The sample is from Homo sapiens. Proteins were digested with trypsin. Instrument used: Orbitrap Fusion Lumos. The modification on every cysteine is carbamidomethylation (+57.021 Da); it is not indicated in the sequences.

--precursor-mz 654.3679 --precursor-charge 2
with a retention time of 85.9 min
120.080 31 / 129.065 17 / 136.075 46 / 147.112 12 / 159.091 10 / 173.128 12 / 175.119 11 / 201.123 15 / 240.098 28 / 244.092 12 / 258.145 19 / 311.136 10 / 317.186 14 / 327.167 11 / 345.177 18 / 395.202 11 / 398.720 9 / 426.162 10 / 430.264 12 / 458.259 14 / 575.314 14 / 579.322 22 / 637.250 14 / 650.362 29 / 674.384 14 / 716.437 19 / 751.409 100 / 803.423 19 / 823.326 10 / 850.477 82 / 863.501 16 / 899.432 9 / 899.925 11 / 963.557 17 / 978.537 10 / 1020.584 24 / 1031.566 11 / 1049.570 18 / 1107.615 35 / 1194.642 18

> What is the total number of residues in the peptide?
Length: 13 residues.

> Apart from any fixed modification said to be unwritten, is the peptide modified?
No.

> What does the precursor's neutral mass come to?
Take the m/z, subtract 1.00728, multiply what remains by 2, and you get 1306.721 Da.

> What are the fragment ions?
175.119 [y1 +R] | 395.202 [y3 +YG] | 579.322 [y5 +AL] | 650.362 [y6 +A] | 751.409 [y7 +T] | 850.477 [y8 +V] | 963.557 [y9 +L] | 1020.584 [y10 +G] | 1107.615 [y11 +S] | 1194.642 [y12 +S] | 201.123 [b2 +LS] | 345.177 [b4 +SG] | 458.259 [b5 +L] | 327.167 [b4-H2O] | 173.128 [a2] | 430.264 [a5] | 258.145 [int SGL] | 136.075 [immonium Y]

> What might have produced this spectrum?
1. LSSGLVTAALYGR (0.99)

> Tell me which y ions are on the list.
y1, y3, y5, y6, y7, y8, y9, y10, y11 and y12.

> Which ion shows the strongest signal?
m/z 751.409 is assigned as y7, that is, the last 7 residues (TAALYGR), charge 1+.

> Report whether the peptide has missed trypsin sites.
The peptide contains none.

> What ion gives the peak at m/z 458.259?
You are looking at b5 at m/z 458.259, which corresponds to the first 5 residues (LSSGL), charge 1+.